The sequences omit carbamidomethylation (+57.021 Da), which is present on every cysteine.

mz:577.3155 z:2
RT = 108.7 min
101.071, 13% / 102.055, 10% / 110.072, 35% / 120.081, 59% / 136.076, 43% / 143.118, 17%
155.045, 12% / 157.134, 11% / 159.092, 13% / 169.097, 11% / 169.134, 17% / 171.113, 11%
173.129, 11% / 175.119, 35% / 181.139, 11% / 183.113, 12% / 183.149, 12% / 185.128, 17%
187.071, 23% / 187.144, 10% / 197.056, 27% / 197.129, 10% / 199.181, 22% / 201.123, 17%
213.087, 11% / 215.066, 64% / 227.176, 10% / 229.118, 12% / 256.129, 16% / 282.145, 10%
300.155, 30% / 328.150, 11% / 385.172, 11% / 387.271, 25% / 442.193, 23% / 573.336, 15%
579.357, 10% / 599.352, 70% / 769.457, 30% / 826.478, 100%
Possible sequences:
- [Acetyl]-DGLGGLPDIVR (very high, 99%)
Modified residues: acetylation on the N-terminus
Error: +2.2 ppm
Share of listed intensity explained: 57%
Bonds covered: 7 of 10
Stretches of unproven order: D1-G2, P7-D8, I9-V10
Matched peaks:
y1 +R: 175.119
y3 +IV: 387.271
y5 +PD: 599.352
y7 +GL: 769.457
y8 +G: 826.478
b2 +[Acetyl]-DG: 215.066
b3 +L: 328.150
b4 +G: 385.172
b5 +G: 442.193
b2-H2O: 197.056
a2: 187.071
a3: 300.155
int(GL-CO): 143.118
int(GL): 171.113
int(DI-CO): 201.123
int(PD): 213.087
int(DI): 229.118

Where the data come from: The sample was taken from Homo sapiens. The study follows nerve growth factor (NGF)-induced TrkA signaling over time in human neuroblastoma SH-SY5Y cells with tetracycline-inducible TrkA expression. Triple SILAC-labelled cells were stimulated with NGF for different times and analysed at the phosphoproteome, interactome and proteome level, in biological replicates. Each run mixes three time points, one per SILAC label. The sample: strain: SH-SY5Y; material: cells; genotype: tetracycline-inducible TrkA expression, induced; treatment: NGF, unstimulated control (SILAC mix); method: Q Exactive, triple SILAC labelling; extract: whole proteome, fractionated; silac time points: 0, 24, 48 h; fraction: F3. Proteolysis: trypsin. Fragment ions were generated by HCD.